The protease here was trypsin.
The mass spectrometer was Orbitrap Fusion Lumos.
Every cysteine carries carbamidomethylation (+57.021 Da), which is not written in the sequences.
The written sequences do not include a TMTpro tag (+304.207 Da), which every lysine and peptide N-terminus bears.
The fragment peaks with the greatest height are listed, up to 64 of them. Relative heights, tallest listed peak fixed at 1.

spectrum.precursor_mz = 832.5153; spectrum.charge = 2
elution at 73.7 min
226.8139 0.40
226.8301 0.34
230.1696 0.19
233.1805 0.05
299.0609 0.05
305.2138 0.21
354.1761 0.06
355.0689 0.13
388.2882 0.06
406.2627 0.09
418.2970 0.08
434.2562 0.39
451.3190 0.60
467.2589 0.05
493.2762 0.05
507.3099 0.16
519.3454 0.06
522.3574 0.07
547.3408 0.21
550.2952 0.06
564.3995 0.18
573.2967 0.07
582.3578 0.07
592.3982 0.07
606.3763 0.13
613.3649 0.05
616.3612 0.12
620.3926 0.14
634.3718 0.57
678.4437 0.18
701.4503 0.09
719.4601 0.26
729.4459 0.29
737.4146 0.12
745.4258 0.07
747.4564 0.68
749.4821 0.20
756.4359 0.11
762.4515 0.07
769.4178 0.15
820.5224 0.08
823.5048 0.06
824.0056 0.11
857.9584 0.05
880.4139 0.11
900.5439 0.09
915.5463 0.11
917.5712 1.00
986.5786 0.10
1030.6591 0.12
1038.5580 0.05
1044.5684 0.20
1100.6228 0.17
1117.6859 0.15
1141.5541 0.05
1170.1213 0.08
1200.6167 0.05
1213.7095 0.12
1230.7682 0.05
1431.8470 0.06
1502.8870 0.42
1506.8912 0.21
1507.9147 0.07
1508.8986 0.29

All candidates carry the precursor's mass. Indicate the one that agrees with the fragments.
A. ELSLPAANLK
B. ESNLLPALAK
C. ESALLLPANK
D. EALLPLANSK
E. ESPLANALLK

The answer is A, ELSLPAANLK. Matched b and y ion counts: 17 for A, 5 for B, 4 for C, 4 for D and 6 for E.

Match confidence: confident
Fragment matches: 305.2138 = intact tag | 354.1761 = internal PAAN | 406.2627 = a1 | 434.2562 = b1 | 451.3190 = y1 | 467.2589 = internal PAANL | 519.3454 = a2 | 547.3408 = b2 | 564.3995 = y2 | 606.3763 = a3 | 616.3612 = b3-H2O | 634.3718 = b3 | 678.4437 = y3 | 719.4601 = a4 | 729.4459 = b4-H2O | 747.4564 = b4 | 749.4821 = y4 | 820.5224 = y5 | 823.5048 = p-H2O^2 | 824.0056 = p-NH3^2 | 900.5439 = y6-NH3 | 915.5463 = b6 | 917.5712 = y6 | 986.5786 = b7 | 1030.6591 = y7 | 1100.6228 = b8 | 1117.6859 = y8 | 1213.7095 = b9 | 1230.7682 = y9